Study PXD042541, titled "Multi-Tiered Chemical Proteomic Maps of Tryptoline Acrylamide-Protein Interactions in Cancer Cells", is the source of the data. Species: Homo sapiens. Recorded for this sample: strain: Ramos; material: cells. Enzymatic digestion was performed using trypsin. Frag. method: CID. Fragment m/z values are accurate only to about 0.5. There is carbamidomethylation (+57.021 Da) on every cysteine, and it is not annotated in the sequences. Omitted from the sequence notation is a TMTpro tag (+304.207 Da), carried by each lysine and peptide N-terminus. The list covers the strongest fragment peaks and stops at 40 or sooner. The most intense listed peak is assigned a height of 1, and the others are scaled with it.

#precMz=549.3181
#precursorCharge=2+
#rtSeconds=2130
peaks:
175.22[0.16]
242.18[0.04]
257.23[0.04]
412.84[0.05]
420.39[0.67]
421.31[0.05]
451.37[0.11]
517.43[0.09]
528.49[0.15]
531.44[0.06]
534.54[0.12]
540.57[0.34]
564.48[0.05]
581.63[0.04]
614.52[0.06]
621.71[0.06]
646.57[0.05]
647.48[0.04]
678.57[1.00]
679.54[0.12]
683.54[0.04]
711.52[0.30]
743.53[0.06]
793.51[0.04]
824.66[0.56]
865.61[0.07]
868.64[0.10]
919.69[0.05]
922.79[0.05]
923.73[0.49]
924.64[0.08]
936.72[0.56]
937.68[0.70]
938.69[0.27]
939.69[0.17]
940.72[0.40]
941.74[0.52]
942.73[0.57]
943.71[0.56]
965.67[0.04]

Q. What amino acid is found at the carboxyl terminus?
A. That is arginine (R).

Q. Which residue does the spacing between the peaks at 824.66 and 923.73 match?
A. That is a gap of 99.07, so it matches valine (V) (residue mass 99.07).

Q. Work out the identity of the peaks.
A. y(1) +R 175.22; y(4) +FLV 534.54; y(6) +GS 678.57; b(1) +D 420.39; b(3) +GS 564.48; b(4) +F 711.52; b(5) +L 824.66; b(6) +V 923.73; y(2)-NH3 257.23; y(4)-NH3 517.43; a(4) 683.54; precursor-H2O++ 540.57; b(1) isotope 421.31; y(6) isotope 679.54; b(6) isotope 924.64

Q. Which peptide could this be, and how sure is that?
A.
1. DGSFLVR 0.95

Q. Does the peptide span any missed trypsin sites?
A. No, none.